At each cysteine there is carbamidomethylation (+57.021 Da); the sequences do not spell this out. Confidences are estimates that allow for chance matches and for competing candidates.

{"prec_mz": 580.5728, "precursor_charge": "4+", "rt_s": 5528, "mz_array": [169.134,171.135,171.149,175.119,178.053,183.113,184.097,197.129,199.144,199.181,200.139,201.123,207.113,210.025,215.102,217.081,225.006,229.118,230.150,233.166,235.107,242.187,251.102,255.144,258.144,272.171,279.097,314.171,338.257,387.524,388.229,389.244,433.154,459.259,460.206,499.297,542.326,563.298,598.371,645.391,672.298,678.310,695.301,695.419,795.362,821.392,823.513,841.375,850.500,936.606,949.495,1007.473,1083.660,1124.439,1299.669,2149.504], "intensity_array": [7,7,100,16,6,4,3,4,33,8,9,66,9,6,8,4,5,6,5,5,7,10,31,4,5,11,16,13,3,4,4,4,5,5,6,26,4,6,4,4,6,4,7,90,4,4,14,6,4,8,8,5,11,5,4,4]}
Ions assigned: 175.119 is y(1); 272.171 is y(2); 499.297 is y(4); 598.371 is y(5); 695.419 is y(6); 823.513 is y(7); 936.606 is y(8); 1083.660 is y(9); 199.144 is b(2); 314.171 is b(3); 1007.473 is b(9); 255.144 is y(2)-NH3; 171.149 is a(2); 169.134 is internal PV-CO; 197.129 is internal PV; 200.139 is internal AK; 207.113 is internal YA-CO; 215.102 is internal VD; 217.081 is internal DT; 230.150 is internal TK; 235.107 is internal YA; 242.187 is internal LK; 251.102 is internal DY-CO; 279.097 is internal DY; 433.154 is internal DTDT; 460.206 is internal KDTD
Assignment: VVDYAKDTDTKFLKPVNIPR, probability 99%
Mass error: -0.6 ppm
Matched intensity: 68%
Bonds covered: 11 of 19
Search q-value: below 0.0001
Precursor neutral mass: 2318.262 Da
Residues whose order the peaks leave open: Y4-D9, T10-K11, N17-I18

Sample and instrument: Species in the dataset: Leishmania tarentolae and Trypanosoma cruzi cruzi. The sample was digested using trypsin. Recorded on Q Exactive.